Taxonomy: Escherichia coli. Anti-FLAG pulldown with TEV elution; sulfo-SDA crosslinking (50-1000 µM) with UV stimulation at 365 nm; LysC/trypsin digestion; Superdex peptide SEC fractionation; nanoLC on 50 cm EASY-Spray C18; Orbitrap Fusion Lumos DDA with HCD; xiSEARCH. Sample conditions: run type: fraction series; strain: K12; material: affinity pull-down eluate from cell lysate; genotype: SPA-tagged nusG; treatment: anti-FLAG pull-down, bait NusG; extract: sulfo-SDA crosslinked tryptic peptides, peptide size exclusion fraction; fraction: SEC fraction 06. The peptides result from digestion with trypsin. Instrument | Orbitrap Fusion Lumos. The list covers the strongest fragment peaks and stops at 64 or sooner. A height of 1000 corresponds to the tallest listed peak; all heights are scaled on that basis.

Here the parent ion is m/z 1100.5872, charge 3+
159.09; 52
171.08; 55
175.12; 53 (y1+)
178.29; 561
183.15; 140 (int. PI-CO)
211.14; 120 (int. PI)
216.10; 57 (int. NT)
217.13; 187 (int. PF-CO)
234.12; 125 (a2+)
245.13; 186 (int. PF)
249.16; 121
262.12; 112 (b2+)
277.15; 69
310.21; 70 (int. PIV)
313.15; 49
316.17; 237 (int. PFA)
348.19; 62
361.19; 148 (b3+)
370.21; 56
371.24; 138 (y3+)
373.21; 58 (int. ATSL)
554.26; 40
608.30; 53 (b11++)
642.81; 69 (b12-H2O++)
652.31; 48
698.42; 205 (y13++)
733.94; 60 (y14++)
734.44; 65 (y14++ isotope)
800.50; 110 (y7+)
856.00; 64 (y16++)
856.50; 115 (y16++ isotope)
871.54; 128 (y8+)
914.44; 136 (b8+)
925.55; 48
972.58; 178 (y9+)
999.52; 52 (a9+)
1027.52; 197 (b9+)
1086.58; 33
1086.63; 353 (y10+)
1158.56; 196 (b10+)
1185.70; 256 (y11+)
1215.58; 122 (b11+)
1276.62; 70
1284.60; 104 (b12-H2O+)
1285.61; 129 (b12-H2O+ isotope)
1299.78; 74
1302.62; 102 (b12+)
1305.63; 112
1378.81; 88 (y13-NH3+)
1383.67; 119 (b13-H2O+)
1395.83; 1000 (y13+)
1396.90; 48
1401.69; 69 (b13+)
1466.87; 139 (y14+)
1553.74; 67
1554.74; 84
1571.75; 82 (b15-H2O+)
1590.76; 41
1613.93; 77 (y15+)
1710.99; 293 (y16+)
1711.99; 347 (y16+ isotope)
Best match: NFVLSHTDLMGSVSTPFAPIVNTATSLKPVR, probability 99%
Mods: none
Precursor error: +0.4 ppm
Bonds covered: 19 of 30
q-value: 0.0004
Residues the ladder does not order: N1-F2, L4-D8, S14-T15, P19-I20, T25-K28, P29-V30